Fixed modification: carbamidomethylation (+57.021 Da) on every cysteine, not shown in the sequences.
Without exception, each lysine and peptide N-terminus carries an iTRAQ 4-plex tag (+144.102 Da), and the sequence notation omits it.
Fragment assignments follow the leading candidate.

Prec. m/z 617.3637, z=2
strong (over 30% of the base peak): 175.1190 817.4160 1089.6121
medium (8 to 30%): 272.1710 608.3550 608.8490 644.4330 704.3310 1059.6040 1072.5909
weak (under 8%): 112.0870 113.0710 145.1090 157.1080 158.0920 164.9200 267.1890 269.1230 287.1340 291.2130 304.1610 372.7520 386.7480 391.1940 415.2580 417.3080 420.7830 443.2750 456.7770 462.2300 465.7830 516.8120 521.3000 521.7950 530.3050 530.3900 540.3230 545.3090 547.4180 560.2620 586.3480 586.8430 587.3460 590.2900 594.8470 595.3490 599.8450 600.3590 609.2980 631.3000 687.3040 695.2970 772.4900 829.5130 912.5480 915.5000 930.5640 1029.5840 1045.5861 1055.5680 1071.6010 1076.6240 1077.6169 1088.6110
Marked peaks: 175.1190 = y(1)+ +R; 304.1610 = y(2)+ +E; 462.2300 = y(4)+ +GT; 590.2900 = y(5)+ +Q; 704.3310 = y(6)+ +N; 817.4160 = y(7)+ +L; 417.3080 = b(1)+ +K; 530.3900 = b(2)+ +L; 644.4330 = b(3)+ +N; 772.4900 = b(4)+ +Q; 386.7480 = b(4)++; 829.5130 = b(5)+ +G; 415.2580 = b(5)++; 930.5640 = b(6)+ +T; 465.7830 = b(6)++; 1059.6040 = b(7)+ +E; 530.3050 = b(7)++; 157.1080 = y(1)-H2O+; 158.0920 = y(1)-NH3+; 287.1340 = y(2)-NH3+; 687.3040 = y(6)-NH3+; 912.5480 = b(6)-H2O+; 456.7770 = b(6)-H2O++; 521.3000 = b(7)-H2O++; 521.7950 = b(7)-NH3++; 608.3550 = parent-H2O++; 608.8490 = parent-NH3++; 112.0870 = Imm-R-NH3; 145.1090 = tag ion
Proposed sequence: KLNQGTER - firm, 99%
Molecular formula: C46[13C]6H92N16[15N]2O16
Theoretical neutral mass: 1232.7081 Da
Error: +3.9 ppm
Intensity explained: 50%
Backbone bonds with an ion: 7 of 7
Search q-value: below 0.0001
Protein: NADPH--cytochrome P450 reductase (Por, P37040)
Location: 291-298
Species: Mus musculus
Observed mass: 1232.713 Da
Residues the ladder does not order: none

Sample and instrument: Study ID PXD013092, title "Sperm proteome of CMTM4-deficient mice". Taxon: Mus musculus. Conditions of this sample: material: sperm; itraq mix: Cmtm4 knockout and wild type. Digested with trypsin. Which instrument? Q Exactive.